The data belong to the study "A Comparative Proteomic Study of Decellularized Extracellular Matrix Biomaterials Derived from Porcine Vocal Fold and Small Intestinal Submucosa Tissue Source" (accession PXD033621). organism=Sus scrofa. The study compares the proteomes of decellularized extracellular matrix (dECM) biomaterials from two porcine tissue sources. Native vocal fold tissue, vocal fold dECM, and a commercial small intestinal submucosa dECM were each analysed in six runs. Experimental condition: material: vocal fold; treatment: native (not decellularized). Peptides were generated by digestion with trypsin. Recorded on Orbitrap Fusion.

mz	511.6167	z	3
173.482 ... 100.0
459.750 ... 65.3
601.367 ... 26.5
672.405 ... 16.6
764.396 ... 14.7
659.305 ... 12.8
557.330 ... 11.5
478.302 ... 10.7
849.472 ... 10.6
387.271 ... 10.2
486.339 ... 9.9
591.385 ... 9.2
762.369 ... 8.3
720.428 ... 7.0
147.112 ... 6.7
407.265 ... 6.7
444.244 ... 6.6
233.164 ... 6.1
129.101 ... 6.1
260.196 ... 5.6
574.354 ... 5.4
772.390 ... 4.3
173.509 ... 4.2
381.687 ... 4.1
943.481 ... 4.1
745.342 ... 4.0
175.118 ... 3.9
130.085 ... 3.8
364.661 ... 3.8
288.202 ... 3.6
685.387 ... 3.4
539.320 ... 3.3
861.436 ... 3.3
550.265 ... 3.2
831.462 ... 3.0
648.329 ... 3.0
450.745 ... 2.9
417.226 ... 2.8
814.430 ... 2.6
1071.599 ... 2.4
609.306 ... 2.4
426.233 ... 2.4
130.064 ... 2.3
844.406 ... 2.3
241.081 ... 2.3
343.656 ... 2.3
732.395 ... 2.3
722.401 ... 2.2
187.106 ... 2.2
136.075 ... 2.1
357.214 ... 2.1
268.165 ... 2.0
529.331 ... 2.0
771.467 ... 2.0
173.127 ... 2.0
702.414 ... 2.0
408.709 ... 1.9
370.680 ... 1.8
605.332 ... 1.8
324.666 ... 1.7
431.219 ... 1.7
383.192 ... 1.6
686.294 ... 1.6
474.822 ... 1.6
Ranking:
#1 NPIHWNVADVVIR (99%)
Modified residues: none; Formula: C70H109N21O18; Monoisotopic mass: 1531.8259 Da; Precursor error: +1.5 ppm; Share of listed intensity explained: 22%; Observed mass: 1531.828 Da; Residues whose order the peaks leave open: N1-H4
Matched peaks:
601.367: y(5)+
672.405: y(6)+
387.271: y(3)+
486.339: y(4)+
762.369: b(6)+
381.687: b(6)++
745.342: b(6)-NH3+
175.118: y(1)+
288.202: y(2)+
861.436: b(7)+
648.329: b(5)+
1071.599: y(9)+
844.406: b(7)-NH3+
771.467: y(7)+
324.666: b(5)++
431.219: b(7)++
Probable second peptide in the scan: KVESLQEEIAFLK (3+, m/z 511.96): y(1)+ 147.112, y(2)+ 260.196, b(3)+ 357.214, y(3)+ 407.265, b(4)+ 444.244, y(4)+ 478.302, b(5)+ 557.330, y(5)+ 591.385, b(6)+ 685.387, y(6)+ 720.428, b(7)+ 814.430, y(7)+ 849.472